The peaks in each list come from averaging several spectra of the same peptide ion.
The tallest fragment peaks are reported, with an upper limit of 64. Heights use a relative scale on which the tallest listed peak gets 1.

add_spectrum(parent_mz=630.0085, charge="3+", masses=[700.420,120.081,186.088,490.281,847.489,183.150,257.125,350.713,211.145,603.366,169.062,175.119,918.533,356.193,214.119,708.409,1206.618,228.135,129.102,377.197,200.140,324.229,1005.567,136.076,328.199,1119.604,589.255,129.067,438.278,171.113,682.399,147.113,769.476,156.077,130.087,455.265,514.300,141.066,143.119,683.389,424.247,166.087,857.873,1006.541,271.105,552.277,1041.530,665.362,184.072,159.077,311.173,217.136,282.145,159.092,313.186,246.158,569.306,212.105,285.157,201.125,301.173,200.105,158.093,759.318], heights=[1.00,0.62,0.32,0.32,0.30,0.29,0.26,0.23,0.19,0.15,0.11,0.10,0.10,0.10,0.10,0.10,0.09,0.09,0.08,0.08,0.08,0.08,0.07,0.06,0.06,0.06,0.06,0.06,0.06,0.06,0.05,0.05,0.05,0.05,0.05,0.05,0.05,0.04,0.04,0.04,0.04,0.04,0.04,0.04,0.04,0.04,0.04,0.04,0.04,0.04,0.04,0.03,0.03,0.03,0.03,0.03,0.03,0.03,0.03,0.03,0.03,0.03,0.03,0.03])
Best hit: GQAVVNISNSAFPILMAR (very strong, 99%)
PTMs: none
Molecular formula: C83H138N24O24S
Theoretical neutral mass: 1887.0037 Da
Intensity explained: 81%
Bonds covered: 15 of 17
Stretches of unproven order: G1-Q2, I7-S8
What each peak is:
* 700.420 = y6
* 120.081 = imm(F)
* 186.088 = b2
* 490.281 = y4
* 847.489 = y7
* 183.150 = internal-PI-CO
* 257.125 = b3
* 350.713 = y6(2+)
* 211.145 = internal-PI
* 603.366 = y5
* 169.062 = b2-NH3
* 175.119 = y1
* 918.533 = y8
* 356.193 = b4
* 214.119 = internal-VN
* 228.135 = internal-NI
* 377.197 = y3
* 200.140 = internal-NI-CO
* 324.229 = internal-PIL
* 1005.567 = y9
* 328.199 = a4
* 1119.604 = y10
* 171.113 = internal-AV
* 455.265 = b5
* 141.066 = internal-SA-H2O
* 143.119 = internal-AV-CO
* 683.389 = y6-NH3
* 424.247 = y7(2+)
* 552.277 = b6-NH3
* 1041.530 = b11
* 665.362 = b7-NH3
* 159.077 = internal-SA
* 313.186 = internal-VVN
* 246.158 = y2
* 569.306 = b6
* 201.125 = internal-IS
* 200.105 = internal-QA
* 158.093 = a2

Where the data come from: The sample was sourced from Escherichia coli. Frag. method: HCD.